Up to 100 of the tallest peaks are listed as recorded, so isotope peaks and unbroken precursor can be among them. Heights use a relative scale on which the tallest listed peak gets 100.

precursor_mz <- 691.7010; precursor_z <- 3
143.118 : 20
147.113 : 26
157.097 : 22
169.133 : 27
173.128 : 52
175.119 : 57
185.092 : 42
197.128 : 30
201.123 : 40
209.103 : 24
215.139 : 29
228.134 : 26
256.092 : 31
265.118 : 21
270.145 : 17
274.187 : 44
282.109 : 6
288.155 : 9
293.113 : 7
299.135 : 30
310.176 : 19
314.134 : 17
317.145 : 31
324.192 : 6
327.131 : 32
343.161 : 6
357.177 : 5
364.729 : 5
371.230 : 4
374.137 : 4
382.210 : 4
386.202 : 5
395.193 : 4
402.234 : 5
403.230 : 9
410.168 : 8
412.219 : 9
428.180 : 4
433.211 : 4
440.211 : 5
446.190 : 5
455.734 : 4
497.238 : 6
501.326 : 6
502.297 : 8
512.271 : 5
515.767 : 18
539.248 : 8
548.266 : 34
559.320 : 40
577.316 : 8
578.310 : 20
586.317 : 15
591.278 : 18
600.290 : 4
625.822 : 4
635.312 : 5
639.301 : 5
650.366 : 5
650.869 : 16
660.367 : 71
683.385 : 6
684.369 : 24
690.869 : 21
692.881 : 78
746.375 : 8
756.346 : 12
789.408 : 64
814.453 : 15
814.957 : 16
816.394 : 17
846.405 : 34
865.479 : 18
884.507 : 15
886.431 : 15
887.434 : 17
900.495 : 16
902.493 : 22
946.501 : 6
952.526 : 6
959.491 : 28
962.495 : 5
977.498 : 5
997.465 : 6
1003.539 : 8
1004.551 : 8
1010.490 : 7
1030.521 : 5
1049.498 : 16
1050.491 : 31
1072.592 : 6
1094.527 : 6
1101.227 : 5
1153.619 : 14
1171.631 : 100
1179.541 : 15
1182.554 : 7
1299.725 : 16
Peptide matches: {"GDTATNTLKPATLETGVEVR": 0.99}
PTMs: none; Elemental formula: C87H149N25O33; Monoisotopic mass: 2072.0750 Da; Precursor error: +3.0 ppm; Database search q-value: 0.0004; Observed mass: 2072.081 Da
Peak identities:
175.119	y1
256.092	b3-H2O
270.145	internal-PAT
274.187	y2
299.135	internal-TNT-H2O
317.145	internal-TNT
327.131	b4-H2O
386.202	y3-NH3
403.230	y3
428.180	b5-H2O
446.190	b5
502.297	y4
512.271	internal-PATLE
559.320	y5
577.316	y11-H2O++
586.317	y11++
650.366	y12++
660.367	y6
756.346	b8-H2O
789.408	y7
814.453	y15++
814.957	y15++ isotope
900.495	y17++
902.493	y8
1003.539	y9
1153.619	y11-H2O
1171.631	y11
1299.725	y12

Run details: Digestion protease: trypsin. These spectra were measured on Q Exactive HF.